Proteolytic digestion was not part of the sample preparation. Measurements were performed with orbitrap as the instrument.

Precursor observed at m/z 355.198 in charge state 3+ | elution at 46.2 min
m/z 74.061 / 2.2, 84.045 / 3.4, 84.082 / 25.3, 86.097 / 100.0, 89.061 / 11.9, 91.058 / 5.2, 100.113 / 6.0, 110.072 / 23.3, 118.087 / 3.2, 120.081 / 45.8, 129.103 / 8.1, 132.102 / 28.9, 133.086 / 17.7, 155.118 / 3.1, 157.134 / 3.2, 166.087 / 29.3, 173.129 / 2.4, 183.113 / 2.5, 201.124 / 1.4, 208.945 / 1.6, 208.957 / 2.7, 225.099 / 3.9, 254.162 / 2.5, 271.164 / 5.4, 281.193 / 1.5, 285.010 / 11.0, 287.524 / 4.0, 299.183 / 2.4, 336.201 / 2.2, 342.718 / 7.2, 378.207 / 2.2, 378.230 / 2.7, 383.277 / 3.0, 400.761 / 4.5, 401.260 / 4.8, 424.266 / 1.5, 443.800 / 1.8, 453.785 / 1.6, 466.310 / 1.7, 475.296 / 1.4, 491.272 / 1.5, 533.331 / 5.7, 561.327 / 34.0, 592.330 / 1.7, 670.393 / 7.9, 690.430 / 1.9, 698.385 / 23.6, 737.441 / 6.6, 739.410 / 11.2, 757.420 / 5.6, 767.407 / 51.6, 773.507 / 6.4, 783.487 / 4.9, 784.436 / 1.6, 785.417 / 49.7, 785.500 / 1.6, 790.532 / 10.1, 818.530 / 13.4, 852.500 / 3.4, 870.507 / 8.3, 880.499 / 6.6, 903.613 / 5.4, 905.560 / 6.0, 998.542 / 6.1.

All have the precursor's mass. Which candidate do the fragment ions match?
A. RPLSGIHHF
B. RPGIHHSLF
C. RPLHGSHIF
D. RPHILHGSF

B, that is, RPGIHHSLF. Matched b and y ion counts: 2 for A, 6 for B, 4 for C and 2 for D.

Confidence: 99%
Fragment annotation:
imm(L/I) 86.097
b7-H2O 767.407
b7 785.417
imm(F) 120.081
b5 561.327
y1 166.087
b6 698.385
imm(H) 110.072
a6 670.393
b8-H2O 880.499
a5 533.331
a7 757.420
internal HS 225.099
b2 254.162
internal SL-H2O 183.113
internal SL-CO 173.129
b4 424.266
internal SL 201.124